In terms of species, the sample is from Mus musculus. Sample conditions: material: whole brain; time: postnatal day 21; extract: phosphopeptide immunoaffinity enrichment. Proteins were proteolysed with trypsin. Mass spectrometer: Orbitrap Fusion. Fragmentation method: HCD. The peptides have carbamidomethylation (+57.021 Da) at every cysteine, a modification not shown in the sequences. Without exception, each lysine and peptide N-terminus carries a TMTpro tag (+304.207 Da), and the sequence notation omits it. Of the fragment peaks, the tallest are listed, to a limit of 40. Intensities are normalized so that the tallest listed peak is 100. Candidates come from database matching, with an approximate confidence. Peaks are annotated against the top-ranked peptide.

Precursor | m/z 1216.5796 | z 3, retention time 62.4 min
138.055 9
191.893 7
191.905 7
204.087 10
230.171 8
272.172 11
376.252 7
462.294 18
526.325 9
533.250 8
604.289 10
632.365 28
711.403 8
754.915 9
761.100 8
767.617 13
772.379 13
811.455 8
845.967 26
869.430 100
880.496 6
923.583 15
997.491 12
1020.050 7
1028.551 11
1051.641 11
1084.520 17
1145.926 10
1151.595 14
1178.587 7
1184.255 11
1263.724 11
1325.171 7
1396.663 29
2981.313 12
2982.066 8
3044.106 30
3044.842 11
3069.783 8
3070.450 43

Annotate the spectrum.
- y_2, 272.172
- y_4, 533.250
- y_5, 604.289
- y_7, 772.379
- y_8, 869.430
- y_9, 997.491
- y_10, 1084.520
- y_13, 1396.663
- b_1, 376.252
- b_3, 923.583
- b_3^2, 462.294
- b_4, 1051.641
- b_4^2, 526.325
- b_6, 1263.724
- b_6^2, 632.365
- b_8^2, 711.403
- b_9^2, 754.915
- b_10^2, 811.455
- b_11-H3PO4^2, 845.967

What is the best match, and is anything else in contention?
* AKDQPDGTSLS[Phospho]PAQS[Phospho]PSQSQPPAACTPR: secure

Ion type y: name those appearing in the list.
y2, y4, y5, y7, y8, y9, y10 and y13.

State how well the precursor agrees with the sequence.
The computed m/z is 1216.5734; the error is therefore +5.1 ppm.